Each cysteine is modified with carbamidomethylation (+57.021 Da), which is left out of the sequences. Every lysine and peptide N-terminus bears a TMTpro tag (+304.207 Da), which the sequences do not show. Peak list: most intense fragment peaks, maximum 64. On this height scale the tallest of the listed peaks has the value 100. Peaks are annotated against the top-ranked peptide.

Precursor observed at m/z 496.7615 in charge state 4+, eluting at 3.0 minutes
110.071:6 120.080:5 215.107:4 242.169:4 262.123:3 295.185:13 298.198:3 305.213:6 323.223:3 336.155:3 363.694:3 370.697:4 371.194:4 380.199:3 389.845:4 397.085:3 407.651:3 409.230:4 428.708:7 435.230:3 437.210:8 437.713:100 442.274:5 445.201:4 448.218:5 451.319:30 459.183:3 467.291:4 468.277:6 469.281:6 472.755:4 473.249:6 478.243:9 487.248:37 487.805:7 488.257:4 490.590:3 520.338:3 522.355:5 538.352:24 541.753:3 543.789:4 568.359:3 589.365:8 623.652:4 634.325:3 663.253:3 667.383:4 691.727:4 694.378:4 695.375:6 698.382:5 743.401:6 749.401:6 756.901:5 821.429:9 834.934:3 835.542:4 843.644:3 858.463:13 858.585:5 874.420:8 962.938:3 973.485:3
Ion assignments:
110.071 immonium H
305.213 intact tag
371.194 b4-H2O 2+
380.199 b4 2+
428.708 b5-H2O 2+
437.713 b5 2+
442.274 b1
451.319 y1
478.243 b6-H2O 2+
487.248 b6 2+
520.338 y2-H2O
538.352 y2
543.789 b7 2+
698.382 y3
874.420 b5
973.485 b6
Sequence: HTDTDVLEACSK (0.99)
Modifications: only the fixed ones | Elemental formula: C71[13C]14H140N18[15N]4O29S | Calculated mass: 1983.0228 Da | Precursor error: -3.0 ppm | Intensity explained: 54% | Cleavages seen: 8 of 11 | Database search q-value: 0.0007 | Measured neutral mass: 1983.017 Da | Residues whose order the peaks leave open: T2-T4, E8-A9

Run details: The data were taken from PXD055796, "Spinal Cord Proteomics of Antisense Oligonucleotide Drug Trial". Species sampled: Homo sapiens. Sample details: run type: fraction series; material: spinal cord tissue; extract: high-pH reversed-phase peptide fraction; fraction: 54. Digestion of the proteins employed trypsin. Setup: Orbitrap Astral, HCD.